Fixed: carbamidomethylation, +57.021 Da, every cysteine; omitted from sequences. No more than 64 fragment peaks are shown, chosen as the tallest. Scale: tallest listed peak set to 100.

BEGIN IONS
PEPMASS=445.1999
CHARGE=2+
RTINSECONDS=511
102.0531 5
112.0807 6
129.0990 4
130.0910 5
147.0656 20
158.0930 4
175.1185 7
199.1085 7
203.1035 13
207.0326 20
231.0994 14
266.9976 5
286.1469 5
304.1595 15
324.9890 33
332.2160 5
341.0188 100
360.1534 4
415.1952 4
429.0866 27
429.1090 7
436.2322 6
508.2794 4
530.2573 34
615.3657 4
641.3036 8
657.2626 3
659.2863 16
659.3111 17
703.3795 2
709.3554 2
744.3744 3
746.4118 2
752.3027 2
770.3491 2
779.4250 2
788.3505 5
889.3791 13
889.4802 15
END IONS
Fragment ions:
ion	m/z
y1	175.1185
y2	304.1595
y4	530.2573
y5	659.3111
y6	788.3505
b2	231.0994
y1-NH3	158.0930
y2-H2O	286.1469
y3-H2O	415.1952
a2	203.1035
Possible identities:
  TEEPEER, probability 99%
PTMs: none | Formula: C35H56N10O17 | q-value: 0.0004 | Source protein: Adipocyte enhancer-binding protein 1 (Aebp1, Q640N1) | Protein positions: 271-277 | Neutral mass: 888.385 Da | Order not fixed by the main ion series: P4-E5

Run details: Biological source: Mus musculus. Sample conditions: strain: C57BL/6J; material: periodontal ligament, distal side (tension); treatment: orthodontic tooth movement (Ni-Ti coil spring, 25 gf); time: 14 days. The enzyme used for digestion was trypsin. The instrument in this experiment was TripleTOF 5600.